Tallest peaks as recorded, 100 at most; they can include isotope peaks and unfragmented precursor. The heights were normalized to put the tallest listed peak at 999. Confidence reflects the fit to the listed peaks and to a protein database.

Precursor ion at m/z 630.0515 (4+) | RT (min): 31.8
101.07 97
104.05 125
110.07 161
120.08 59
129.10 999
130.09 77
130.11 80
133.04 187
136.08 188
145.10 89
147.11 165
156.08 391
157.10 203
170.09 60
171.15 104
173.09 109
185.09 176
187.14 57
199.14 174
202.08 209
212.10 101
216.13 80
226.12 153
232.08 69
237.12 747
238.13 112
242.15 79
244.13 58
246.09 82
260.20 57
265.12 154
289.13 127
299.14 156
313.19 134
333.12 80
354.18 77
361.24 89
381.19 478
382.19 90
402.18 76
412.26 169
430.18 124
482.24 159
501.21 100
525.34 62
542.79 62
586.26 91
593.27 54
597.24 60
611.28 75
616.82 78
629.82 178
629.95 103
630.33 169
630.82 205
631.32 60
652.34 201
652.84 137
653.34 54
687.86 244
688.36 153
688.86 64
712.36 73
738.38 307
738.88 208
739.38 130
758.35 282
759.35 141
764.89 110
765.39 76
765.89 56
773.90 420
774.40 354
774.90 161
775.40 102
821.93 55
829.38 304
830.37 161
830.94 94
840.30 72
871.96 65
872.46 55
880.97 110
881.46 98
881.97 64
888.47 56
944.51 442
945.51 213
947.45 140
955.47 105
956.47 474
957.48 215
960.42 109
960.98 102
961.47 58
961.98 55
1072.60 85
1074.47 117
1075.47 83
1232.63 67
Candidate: TYGNMC[Carbamidomethyl]TLTTAAC[Carbamidomethyl]KPENKDTLK
How sure: 99%
Modified residues: carbamidomethylation on C6 and carbamidomethylation on C13; Calculated monoisotopic mass: 2516.1709 Da; Backbone bonds with an ion: 10 of 21; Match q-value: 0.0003; From protein: Neurogenic locus notch homolog protein 1-like isoform X1 (LOC116305499, A0A6P8IW82); Neutral mass: 2516.177 Da; Residues the ladder does not order: T1-Y2, G3-T9, P15-D19
Assignments:
147.11  y1
260.20  y2
361.24  y3
944.51  y8
1072.60  y9
1232.63  y10
616.82  y10 2+
652.34  y11 2+
687.86  y12 2+
738.38  y13 2+
265.12  b2
129.10  y1-H2O
130.09  y1-NH3
237.12  a2
226.12  int(TAA-H2O)
244.13  int(TAA)
104.05  Imm-M
133.04  Imm-C(cam)
136.08  Imm-Y
130.11  y1-H2O iso1
238.13  a2 iso1
652.84  y11 2+ iso1
653.34  y11 2+ iso2
688.36  y12 2+ iso1
688.86  y12 2+ iso2
738.88  y13 2+ iso1
739.38  y13 2+ iso2
945.51  y8 iso1

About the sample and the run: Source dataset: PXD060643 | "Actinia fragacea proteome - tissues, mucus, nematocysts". The material is from Actinia fragacea. The protein sample was treated with trypsin for digestion. Instrument: Q Exactive HF; fragmentation: HCD.